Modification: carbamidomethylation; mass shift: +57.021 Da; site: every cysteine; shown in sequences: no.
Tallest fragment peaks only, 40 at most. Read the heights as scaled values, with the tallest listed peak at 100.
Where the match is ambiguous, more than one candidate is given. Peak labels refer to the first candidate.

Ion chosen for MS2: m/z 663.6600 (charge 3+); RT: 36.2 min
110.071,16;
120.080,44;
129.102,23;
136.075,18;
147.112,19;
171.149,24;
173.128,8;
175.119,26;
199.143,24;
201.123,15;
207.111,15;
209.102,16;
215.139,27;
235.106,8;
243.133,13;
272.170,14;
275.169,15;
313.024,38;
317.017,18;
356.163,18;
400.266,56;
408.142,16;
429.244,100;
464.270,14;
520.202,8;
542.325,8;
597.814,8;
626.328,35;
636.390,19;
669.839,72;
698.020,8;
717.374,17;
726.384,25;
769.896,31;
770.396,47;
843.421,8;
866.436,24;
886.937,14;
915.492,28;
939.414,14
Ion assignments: y12^2 (669.839), y3 (400.266), y14^2+i (770.396), Imm-F (120.080), y11^2 (626.328), y14^2 (769.896), y1 (175.119), y13^2 (726.384), y7 (866.436), y5 (636.390), y13-H2O^2 (717.374), Imm-H (110.071), SF-CO internal (207.111), SL internal (201.123), y16^2 (886.937), y10^2 (597.814), b5-H2O (520.202), y15^2 (843.421), SL-CO internal (173.128), SF internal (235.106)
Candidate: ESSFSLSGSQIDDHVPKR
P(correct): 0.99
Chemical formula: C84H133N25O31
Error: -0.9 ppm
Explained intensity: 52%
Cleavages seen: 11 of 17
Taxon: Homo sapiens

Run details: Sample species: Homo sapiens. The spectra were recorded with HCD fragmentation.